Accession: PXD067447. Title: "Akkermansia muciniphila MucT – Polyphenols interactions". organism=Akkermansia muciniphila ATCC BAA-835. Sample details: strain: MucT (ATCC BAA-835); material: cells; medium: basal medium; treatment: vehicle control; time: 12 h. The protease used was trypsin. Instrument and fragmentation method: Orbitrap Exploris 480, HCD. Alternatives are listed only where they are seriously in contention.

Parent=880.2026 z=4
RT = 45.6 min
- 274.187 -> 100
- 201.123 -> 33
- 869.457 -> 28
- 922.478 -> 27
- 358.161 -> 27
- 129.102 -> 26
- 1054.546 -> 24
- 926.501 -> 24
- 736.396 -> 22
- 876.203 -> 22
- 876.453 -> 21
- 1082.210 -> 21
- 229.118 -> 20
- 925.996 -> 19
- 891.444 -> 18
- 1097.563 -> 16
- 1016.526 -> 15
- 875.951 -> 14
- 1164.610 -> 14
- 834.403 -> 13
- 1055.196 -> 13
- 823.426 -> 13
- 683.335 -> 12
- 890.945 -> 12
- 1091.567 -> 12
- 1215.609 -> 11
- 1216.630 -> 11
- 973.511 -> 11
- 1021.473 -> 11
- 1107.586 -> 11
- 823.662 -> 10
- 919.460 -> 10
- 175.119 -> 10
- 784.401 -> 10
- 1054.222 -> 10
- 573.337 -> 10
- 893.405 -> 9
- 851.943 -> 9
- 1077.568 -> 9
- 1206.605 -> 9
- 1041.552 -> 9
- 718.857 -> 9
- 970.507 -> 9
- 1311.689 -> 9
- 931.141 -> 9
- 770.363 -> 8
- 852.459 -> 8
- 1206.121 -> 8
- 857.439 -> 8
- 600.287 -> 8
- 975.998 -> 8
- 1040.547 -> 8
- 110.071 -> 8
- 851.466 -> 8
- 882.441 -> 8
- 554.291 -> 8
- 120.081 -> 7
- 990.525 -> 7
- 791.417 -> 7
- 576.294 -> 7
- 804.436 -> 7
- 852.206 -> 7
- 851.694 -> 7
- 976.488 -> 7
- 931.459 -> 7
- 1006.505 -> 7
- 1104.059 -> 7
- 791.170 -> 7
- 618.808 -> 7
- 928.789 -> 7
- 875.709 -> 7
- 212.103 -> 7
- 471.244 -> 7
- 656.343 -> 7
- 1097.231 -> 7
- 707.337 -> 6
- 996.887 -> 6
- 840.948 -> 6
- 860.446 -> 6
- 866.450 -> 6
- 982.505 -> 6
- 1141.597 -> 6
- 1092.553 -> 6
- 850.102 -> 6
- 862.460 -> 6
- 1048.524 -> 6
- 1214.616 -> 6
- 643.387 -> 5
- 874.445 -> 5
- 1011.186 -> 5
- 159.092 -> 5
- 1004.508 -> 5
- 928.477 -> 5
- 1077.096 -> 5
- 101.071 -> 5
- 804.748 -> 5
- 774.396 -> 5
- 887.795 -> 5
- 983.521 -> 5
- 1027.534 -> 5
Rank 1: DLELEKELHEEACKLGLGAQFGGKWYALDVR (very strong, 99%)
Modifications: none
Precursor error: +2.9 ppm
Backbone bonds with an ion: 24 of 30
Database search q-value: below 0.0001
Protein: Fumarate hydratase class I (Amuc_2144, B2UPS4)
Position in protein: 269-299
Fragment matches: 175.12 y1; 274.19 y2; 573.34 y5; 736.40 y6; 922.48 y7; 1164.61 y10; 1311.69 y11; 656.34 y11^2+; 784.40 y14^2+; 840.95 y15^2+; 869.46 y16^2+; 926.00 y17^2+; 1041.55 y19^2+; 1141.60 y21^2+; 850.10 y23^3+; 887.80 y24^3+; 973.51 y26^3+; 1016.53 y27^3+; 1054.22 y28^3+; 1097.23 y29^3+; 229.12 b2; 358.16 b3; 471.24 b4; 600.29 b5; 857.44 b7; 970.51 b8; 1107.59 b9; 554.29 b9^2+; 618.81 b10^2+; 683.34 b11^2+; 718.86 b12^2+; 770.36 b13^2+; 834.40 b14^2+; 890.95 b15^2+; 919.46 b16^2+; 976.00 b17^2+; 1004.51 b18^2+; 1104.06 b20^2+; 1206.12 b22^2+; 982.51 b26^3+; 1082.21 b29^3+; 860.45 y16-H2O^2+; 882.44 b15-NH3^2+; 201.12 a2; 875.71 precursor-H2O^4+; 875.95 precursor-NH3^4+; 101.07 immonium Q; 110.07 immonium H; 120.08 immonium F; 159.09 immonium W; 876.20 precursor-NH3^4+ isotope; 876.45 precursor-NH3^4+ 2nd isotope; 891.44 b15^2+ isotope; 926.50 y17^2+ isotope; 1097.56 y29^3+ isotope